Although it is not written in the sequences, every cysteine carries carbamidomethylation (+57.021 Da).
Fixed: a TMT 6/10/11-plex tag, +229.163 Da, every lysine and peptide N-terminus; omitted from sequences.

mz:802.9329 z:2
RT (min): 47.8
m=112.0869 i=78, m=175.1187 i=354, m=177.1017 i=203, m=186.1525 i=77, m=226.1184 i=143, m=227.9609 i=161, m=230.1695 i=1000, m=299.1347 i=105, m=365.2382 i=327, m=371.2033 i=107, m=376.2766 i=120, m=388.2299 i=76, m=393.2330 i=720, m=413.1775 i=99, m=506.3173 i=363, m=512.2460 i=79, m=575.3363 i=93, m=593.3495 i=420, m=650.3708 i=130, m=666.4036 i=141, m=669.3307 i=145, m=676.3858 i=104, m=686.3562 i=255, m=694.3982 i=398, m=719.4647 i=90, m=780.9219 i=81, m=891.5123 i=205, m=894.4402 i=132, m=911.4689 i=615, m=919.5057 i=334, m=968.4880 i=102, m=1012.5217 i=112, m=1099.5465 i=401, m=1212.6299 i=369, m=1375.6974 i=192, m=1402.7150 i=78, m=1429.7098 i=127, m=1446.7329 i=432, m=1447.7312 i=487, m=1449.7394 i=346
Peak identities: 175.1187 is y1, 388.2299 is y3, 686.3562 is y6, 911.4689 is y8, 1012.5217 is y9, 1099.5465 is y10, 1212.6299 is y11, 393.2330 is b1, 506.3173 is b2, 593.3495 is b3, 694.3982 is b4, 919.5057 is b6, 371.2033 is y3-NH3, 669.3307 is y6-NH3, 894.4402 is y8-NH3, 575.3363 is b3-H2O, 676.3858 is b4-H2O, 365.2382 is a1, 666.4036 is a4, 891.5123 is a6, 226.1184 is int PQ, 299.1347 is int PSN, 413.1775 is int PSNN, 512.2460 is int PSNNV, 112.0869 is imm. R-NH3, 230.1695 is cleaved tag
Call: YLSTPQPSNNVR
P(correct): 0.99
Competing matches: none found
Mods: only the fixed ones; Molecular formula: C67[13C]4H114N19[15N]O22; Theoretical neutral mass: 1603.8521 Da; Error: -0.5 ppm; Share of listed intensity explained: 73%; Bonds covered: 7 of 11; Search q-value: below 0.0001; Protein match: GM14617p (Mccc1, Q9V9T5); Location: 383-394; Protein's organism: Drosophila melanogaster; Order not fixed by the main ion series: P5-Q6, P7-N9, N10-V11

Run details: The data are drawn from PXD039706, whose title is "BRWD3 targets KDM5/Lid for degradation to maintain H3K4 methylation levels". Organism(s): Drosophila melanogaster. The sample: material: embryos; time: 18-24 h after egg laying; extract: anti-HA immunoprecipitation; mixed conditions: BRWD3-HA IP and Oregon-R control IP, 3 replicates each. The peptides result from digestion with trypsin. For these measurements the instrument was Orbitrap Fusion and fragmentation was done by HCD.